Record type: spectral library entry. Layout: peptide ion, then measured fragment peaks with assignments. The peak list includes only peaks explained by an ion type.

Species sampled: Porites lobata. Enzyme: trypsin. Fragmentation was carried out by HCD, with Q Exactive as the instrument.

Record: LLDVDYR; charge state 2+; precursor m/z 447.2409
72.081 | 23 Imm-V
86.097 | 100 Imm-L/I
136.076 | 8 Imm-Y
175.119 | 5 y1
199.180 | 37 a2
201.123 | 6 internal LD-CO
227.175 | 12 b2
229.118 | 3 internal LD
338.182 | 25 y2
342.202 | 2 b3
453.211 | 2 y3
552.277 | 5 y4
667.304 | 17 y5
780.392 | 3 y6
Conf.: very high

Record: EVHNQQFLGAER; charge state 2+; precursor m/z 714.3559
110.072 | 55 Imm-H
175.119 | 24 y1
201.123 | 10 a2
229.118 | 2 b2
237.135 | 7 internal VH
243.108 | 2 internal NQ
252.109 | 19 internal HN
304.161 | 5 y2
348.166 | 31 b3-H2O
366.177 | 36 b3
375.198 | 5 y3
380.166 | 2 internal HNQ
432.220 | 28 y4
452.224 | 2 a4
462.208 | 13 b4-H2O
463.191 | 2 b4-NH3
479.235 | 3 internal VHNQ
480.219 | 8 b4
508.226 | 2 internal HNQQ
545.303 | 15 y5
590.268 | 8 b5-H2O
591.297 | 2 y10-H2O 2+
591.787 | 21 y10-NH3 2+
600.299 | 100 y10 2+
608.275 | 6 b5
649.834 | 8 y11 2+
692.373 | 20 y6
705.349 | 50 parent-H2O 2+
718.326 | 6 b6-H2O
736.334 | 4 b6
803.405 | 4 y7-NH3
820.431 | 25 y7
865.395 | 3 b7-H2O
883.405 | 3 b7
930.475 | 2 y8-H2O
931.463 | 5 y8-NH3
948.490 | 31 y8
1045.500 | 7 y9-NH3
1062.532 | 60 y9
1199.588 | 6 y10
Conf.: very high

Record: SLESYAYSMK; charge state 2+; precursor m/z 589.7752
84.045 | 10 Imm-E-H2O
84.081 | 9 Imm-K-NH3
86.097 | 80 Imm-L/I
102.055 | 18 Imm-E
104.053 | 7 Imm-M
129.102 | 14 y1-H2O
130.086 | 8 y1-NH3
136.076 | 36 Imm-Y
147.113 | 20 y1
173.128 | 100 a2
183.113 | 16 b2-H2O
201.123 | 44 b2
207.113 | 11 internal YA-CO
215.139 | 7 internal LE-CO
235.108 | 7 internal YA
243.134 | 7 internal LE
278.153 | 5 y2
365.185 | 10 y3
528.248 | 7 y4
599.285 | 6 y5
762.348 | 5 y6
849.380 | 12 y7
978.423 | 14 y8
Conf.: very high

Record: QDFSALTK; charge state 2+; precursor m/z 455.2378
74.061 | 6 Imm-T
84.045 | 11 Imm-Q-NH3
84.081 | 12 Imm-K-NH3
86.097 | 26 Imm-L/I
101.071 | 8 a1
120.081 | 100 Imm-F
129.102 | 20 y1-H2O
130.086 | 11 y1-NH3
147.113 | 22 y1
159.076 | 2 internal SA
207.113 | 11 internal FS-CO
216.098 | 3 a2
226.082 | 6 b2-H2O
227.066 | 6 b2-NH3
230.150 | 5 y2-H2O
235.108 | 5 internal FS
244.093 | 3 b2
248.160 | 21 y2
333.694 | 3 y6 2+
361.245 | 7 y3
373.151 | 7 b3-H2O
432.282 | 10 y4
446.232 | 20 parent-H2O 2+
519.314 | 18 y5
531.220 | 7 b5-H2O
644.303 | 3 b6-H2O
666.382 | 5 y6
Conf.: very high

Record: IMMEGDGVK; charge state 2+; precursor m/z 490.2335
72.081 | 29 Imm-V
84.045 | 6 Imm-E-H2O
84.081 | 5 Imm-K-NH3
86.097 | 100 Imm-L/I
102.055 | 3 Imm-E
104.053 | 11 Imm-M
129.102 | 14 y1-H2O
130.086 | 6 y1-NH3
147.113 | 13 y1
217.137 | 50 a2
245.132 | 14 b2
246.181 | 3 y2
303.202 | 11 y3
475.249 | 10 y5
604.293 | 8 y6
735.333 | 27 y7
866.371 | 11 y8
Conf.: very high